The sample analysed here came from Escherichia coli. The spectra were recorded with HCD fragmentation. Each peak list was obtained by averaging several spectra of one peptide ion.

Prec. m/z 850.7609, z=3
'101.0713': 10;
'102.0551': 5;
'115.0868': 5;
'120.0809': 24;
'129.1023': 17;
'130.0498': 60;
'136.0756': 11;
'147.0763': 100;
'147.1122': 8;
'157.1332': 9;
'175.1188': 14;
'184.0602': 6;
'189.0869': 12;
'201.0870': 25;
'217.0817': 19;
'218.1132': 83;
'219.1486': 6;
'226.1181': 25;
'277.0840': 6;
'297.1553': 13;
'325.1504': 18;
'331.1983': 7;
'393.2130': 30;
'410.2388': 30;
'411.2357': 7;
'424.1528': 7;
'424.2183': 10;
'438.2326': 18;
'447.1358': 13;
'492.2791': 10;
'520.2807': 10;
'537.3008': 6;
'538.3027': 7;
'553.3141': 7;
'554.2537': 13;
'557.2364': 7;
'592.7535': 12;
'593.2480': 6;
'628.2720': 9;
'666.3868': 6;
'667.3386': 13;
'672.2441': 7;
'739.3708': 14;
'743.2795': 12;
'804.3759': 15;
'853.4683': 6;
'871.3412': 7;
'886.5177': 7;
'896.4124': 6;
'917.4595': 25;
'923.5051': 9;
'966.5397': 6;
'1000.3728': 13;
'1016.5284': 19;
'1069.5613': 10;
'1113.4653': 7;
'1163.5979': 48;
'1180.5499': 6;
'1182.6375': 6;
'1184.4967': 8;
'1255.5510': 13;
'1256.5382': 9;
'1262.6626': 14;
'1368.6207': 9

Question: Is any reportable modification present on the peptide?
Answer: No modifications to list.

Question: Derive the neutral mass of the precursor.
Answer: 2549.261 Da = 3 × (m/z − 1.00728).

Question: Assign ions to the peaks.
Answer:
mz,ion
147.0763,y1
218.1132,y2
130.0498,y1-NH3
201.0870,y2-NH3
226.1181,internal PQ
217.0817,b2
447.1358,b4
297.1553,internal PQA
667.3386,internal PQAQEL
554.2537,internal PQAQE
1000.3728,b9
1255.5510,b12
743.2795,b7
189.0869,a2
101.0713,immonium Q
1069.5613,y11
1256.5382,b12 isotope
1368.6207,b13
1184.4967,b11
672.2441,b6
331.1983,y3
411.2357,internal KGPQ
871.3412,b8
1113.4653,b10
1182.6375,y12
102.0551,immonium E

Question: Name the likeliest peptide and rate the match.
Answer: SEDDPQAQELAALIADKGPQAALAQ
Est. probability: 0.99

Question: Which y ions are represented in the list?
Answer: y1, y2, y3, y11 and y12.

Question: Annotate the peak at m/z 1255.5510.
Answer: You are looking at b12 at m/z 1255.5510, which corresponds to the first 12 residues (SEDDPQAQELAA), charge 1+.